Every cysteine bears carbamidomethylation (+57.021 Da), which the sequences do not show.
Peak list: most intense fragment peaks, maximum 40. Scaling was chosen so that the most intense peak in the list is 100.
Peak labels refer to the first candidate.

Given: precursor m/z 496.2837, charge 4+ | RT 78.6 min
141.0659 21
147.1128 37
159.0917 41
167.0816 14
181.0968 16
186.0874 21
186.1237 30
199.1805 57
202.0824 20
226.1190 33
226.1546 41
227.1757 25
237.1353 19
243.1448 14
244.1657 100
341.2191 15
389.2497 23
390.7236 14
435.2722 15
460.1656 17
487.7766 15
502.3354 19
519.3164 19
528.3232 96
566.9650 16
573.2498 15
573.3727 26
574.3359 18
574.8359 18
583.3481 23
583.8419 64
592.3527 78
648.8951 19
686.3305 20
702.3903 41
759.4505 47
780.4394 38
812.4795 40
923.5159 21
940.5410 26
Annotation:
244.1657  y_2
528.3232  y_9++
592.3527  y_10++
583.8419  y_10-NH3++
199.1805  a_2
226.1546  y_2-H2O
147.1128  y_1
227.1757  b_2
583.3481  y_10-H2O++
202.0824  internal-NS
686.3305  b_6
648.8951  y_11++
519.3164  y_9-H2O++
460.1656  internal-NSEE
341.2191  b_3
435.2722  y_7++
Proposed peptides:
1. LINSEEIQSVIRPMKPK (0.99)
Molecular formula: C87H152N24O26S
Error: +1.3 ppm
Intensity explained: 52%
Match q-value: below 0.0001
From protein: Large ribosomal subunit protein uL4 C-terminal domain-containing protein (NEMVEDRAFT_v1g237610, A7SZ61)
Protein's organism: Nematostella vectensis
Measured neutral mass: 1981.106 Da
Order taken from the database: S4-E6, S9-V10, I11-K15

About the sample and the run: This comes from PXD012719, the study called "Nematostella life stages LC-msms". The biological material was derived from Nematostella vectensis. The enzyme used for digestion was trypsin. Note that the data were acquired on Q Exactive with HCD fragmentation.